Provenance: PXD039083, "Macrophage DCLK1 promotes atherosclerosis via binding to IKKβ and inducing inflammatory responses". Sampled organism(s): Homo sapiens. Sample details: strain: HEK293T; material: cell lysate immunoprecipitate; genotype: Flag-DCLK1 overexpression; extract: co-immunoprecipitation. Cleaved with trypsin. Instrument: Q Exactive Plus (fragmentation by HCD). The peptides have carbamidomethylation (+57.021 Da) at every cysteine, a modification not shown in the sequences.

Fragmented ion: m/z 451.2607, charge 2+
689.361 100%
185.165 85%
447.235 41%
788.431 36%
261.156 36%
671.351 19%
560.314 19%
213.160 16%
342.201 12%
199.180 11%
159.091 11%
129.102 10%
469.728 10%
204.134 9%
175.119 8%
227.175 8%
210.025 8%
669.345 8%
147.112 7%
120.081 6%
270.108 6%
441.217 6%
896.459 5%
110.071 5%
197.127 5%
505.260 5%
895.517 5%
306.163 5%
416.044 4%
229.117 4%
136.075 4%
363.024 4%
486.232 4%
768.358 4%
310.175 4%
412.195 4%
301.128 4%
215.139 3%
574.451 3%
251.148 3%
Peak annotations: 129.102 y1-H2O | 147.112 y1 | 159.091 imm. W | 185.165 a2 | 204.134 y2 | 213.160 b2 | 229.117 int VE | 261.156 y3 | 301.128 int WGG | 342.201 b3 | 447.235 y4 | 486.232 int ELWG | 560.314 y5 | 671.351 y6-H2O | 689.361 y6 | 788.431 y7
Proposed peptide: LVELWGGK
Confidence: 99%
Also possible: none
Formula: C43H68N10O11
Precursor mass error: -0.1 ppm
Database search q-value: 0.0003
Source protein: Exportin-T (XPOT, O43592)
Stretches of unproven order: none